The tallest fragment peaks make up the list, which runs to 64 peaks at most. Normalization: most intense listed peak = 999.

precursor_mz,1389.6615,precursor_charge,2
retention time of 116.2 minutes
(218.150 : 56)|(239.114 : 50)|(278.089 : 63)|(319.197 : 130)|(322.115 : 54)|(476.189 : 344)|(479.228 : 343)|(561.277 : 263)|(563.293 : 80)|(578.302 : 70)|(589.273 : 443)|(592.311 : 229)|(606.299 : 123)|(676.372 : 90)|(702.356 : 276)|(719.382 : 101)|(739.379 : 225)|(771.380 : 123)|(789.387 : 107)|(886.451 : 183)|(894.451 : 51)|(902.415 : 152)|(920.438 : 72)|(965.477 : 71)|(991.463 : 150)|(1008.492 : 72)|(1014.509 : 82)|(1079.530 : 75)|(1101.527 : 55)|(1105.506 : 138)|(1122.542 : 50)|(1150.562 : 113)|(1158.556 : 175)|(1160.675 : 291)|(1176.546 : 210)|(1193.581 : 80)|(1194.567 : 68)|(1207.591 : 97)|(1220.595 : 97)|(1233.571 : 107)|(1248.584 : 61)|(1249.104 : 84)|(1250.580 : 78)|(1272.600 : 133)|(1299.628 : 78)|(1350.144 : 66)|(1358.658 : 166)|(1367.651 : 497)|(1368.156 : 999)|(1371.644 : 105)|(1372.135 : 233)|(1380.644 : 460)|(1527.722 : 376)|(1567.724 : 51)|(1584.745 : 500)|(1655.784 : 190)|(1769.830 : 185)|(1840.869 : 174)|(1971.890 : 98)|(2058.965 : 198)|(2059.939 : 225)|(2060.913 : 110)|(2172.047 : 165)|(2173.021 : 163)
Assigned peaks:
218.150: y2+ +AK
319.197: y3+ +T
479.228: y4+ +C[Carbamidomethyl]
592.311: y5+ +L
739.379: y6+ +F
886.451: y7+ +F
1014.509: y8+ +Q
1101.527: y9+ +S
1158.556: y10+ +G
1272.600: y11+ +N
1527.722: y14+ +PGT
1584.745: y15+ +G
1655.784: y16+ +A
1769.830: y17+ +N
1840.869: y18+ +A
239.114: b2+ +HT
563.293: b6+
676.372: b7+ +L
1194.567: b12+
1567.724: y15-NH3+
920.438: b9-H2O+
991.463: b10-H2O+
1105.506: b11-H2O+
1176.546: b12-H2O+
1233.571: b13-H2O+
1380.644: p-H2O++
Sequence: HTGPGILS[Formyl]M[Oxidation]ANAGPGTNGSQFFLC[Carbamidomethyl]TAK (confidence 70%) or HTGP[Oxidation]GILS[Formyl]MANAGPGTNGSQFFLC[Carbamidomethyl]TAK (confidence 20%)
The fragments leave the site open.
Protein: Peptidyl-prolyl cis-trans isomerase (NEMVEDRAFT_v1g237586, A7SXN2)
Protein's organism: Nematostella vectensis
Precursor neutral mass: 2777.308 Da

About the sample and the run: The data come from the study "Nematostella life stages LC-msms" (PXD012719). Sample origin: Nematostella vectensis. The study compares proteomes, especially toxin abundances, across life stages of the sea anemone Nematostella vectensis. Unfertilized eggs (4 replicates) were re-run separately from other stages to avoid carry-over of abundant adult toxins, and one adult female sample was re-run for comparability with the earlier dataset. The digesting enzyme was trypsin. Peptides were fragmented with HCD and the spectra were recorded on Q Exactive.